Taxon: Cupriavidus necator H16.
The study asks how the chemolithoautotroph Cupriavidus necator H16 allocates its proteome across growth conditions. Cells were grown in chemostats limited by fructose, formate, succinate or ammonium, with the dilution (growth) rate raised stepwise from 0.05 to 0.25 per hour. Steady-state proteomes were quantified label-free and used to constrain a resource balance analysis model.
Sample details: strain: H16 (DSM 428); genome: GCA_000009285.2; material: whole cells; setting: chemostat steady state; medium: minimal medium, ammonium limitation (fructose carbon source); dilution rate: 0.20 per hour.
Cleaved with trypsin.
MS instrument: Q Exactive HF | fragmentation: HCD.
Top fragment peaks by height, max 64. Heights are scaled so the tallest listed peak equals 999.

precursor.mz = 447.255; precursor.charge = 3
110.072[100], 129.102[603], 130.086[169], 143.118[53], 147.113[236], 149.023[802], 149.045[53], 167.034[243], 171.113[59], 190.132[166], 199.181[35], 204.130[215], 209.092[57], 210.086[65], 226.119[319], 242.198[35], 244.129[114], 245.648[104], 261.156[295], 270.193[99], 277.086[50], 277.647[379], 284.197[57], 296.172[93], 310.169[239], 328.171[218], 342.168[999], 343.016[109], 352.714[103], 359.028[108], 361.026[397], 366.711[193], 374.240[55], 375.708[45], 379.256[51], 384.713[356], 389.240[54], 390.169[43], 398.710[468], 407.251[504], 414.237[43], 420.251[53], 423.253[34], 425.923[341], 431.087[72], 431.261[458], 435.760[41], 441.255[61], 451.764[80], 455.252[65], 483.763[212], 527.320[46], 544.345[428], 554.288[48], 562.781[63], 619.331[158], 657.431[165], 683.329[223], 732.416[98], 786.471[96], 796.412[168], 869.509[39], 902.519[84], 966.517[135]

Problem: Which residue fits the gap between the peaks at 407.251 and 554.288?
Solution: For a gap of 147.037, the match is methionine (M) with oxidation, with residue mass 147.035.

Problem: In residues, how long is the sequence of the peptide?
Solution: 11 amino acid residues.

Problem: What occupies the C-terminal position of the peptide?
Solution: Lysine (K)

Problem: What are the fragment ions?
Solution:
y1: 147.113
y2: 261.156
y3: 374.240
y4: 431.261
y5: 544.345
y6: 657.431
y7: 786.471
b2: 270.193
b3: 407.251
b3++: 204.130
b4: 554.288
b4++: 277.647
b5: 683.329
b5++: 342.168
b6: 796.412
b6++: 398.710
b7++: 455.252
b8: 966.517
b8++: 483.763
y1-H2O: 129.102
y1-NH3: 130.086
y2-NH3: 244.129
y4-NH3: 414.237
y5-NH3: 527.320
y8-CH4SO: 869.509
b3-H2O: 389.240
b5-CH4SO: 619.331
b6-CH4SO: 732.416
b8-CH4SO: 902.519
a2: 242.198
a3: 379.256
precursor-CH4SO+++: 425.923
precursor-H2O+++: 441.255
internal-IG-CO: 143.118
internal-IG: 171.113
internal-M[Oxidation]E: 277.086
internal-LIG: 284.197
internal-M[Oxidation]EL: 390.169
imm(H): 110.072

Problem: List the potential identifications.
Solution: RLHM[Oxidation]ELIGLNK
Match probability: 99%

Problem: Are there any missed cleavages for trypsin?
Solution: 1 in total, after R1.

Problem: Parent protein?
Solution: 4-hydroxy-tetrahydrodipicolinate synthase (dapA, Q0KCC6), residues 233 to 243.

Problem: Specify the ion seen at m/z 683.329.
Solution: The annotation at m/z 683.329 is b5, which stands for the first 5 residues (RLHME), charge 1+.